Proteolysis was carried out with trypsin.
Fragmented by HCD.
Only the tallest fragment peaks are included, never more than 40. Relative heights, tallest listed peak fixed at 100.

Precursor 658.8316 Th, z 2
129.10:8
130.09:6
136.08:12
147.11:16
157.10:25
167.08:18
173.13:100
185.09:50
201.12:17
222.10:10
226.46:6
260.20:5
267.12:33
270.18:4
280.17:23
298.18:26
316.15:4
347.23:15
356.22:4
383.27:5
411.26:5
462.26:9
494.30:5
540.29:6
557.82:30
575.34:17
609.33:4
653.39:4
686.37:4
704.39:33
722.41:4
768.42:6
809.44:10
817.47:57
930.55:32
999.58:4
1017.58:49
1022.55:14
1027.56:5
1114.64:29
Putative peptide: MYGGVSLDSFLK
Assignment confidence: 99%
Modified residues: none | Matched intensity: 16% | Cleavages seen: 7 of 11 | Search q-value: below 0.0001
Ion assignments:
m/z 147.11: y1
m/z 260.20: y2
m/z 494.30: y4
m/z 609.33: y5
m/z 722.41: y6
m/z 809.44: y7
m/z 1022.55: y10
m/z 129.10: y1-H2O
m/z 130.09: y1-NH3
m/z 267.12: a2
m/z 136.08: immonium Y
Another precursor seems to contribute: SIPSIIELDSLK, 2+, precursor 657.88. Ions: b2 201.12, b3 298.18, y3 347.23, y5 575.34, y6 704.39, y7 817.47, y8 930.55, y9 1017.58, y10 1114.64